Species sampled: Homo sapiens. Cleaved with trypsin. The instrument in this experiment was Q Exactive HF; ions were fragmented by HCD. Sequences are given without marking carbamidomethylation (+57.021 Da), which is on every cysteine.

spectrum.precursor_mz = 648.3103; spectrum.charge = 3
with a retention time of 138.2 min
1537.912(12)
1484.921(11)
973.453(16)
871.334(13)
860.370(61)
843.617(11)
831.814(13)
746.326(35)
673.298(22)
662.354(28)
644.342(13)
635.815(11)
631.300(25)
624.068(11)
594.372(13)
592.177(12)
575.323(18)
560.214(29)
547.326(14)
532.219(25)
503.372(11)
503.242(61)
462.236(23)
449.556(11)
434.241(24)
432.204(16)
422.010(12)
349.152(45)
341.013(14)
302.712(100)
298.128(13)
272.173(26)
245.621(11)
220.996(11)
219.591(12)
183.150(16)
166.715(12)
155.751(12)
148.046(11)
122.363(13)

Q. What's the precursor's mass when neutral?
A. The neutral mass is 1941.909 Da, from (m/z − 1.00728) × 3.

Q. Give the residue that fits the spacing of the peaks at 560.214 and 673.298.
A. With a residue mass of 113.084, leucine or isoleucine (L/I) matches the gap of 113.084.

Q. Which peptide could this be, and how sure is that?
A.
1) [Gln->pyro-Glu]-QAS[Phospho]PLISPLLNDQACPR [99%]

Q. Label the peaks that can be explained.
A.
y4	503.24
y7	860.37
b4-H3PO4	349.15
y6	746.33
b5	560.21
b7-H3PO4	662.35
y2	272.17
a5	532.22
y5	631.30
b5-H3PO4	462.24
b6	673.30
b6-H3PO4	575.32
y3	432.20
y8	973.45
y11^2	635.82

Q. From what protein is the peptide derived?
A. FERM, ARHGEF and pleckstrin domain-containing protein 1 (FARP1, Q9Y4F1), residues 508 to 524.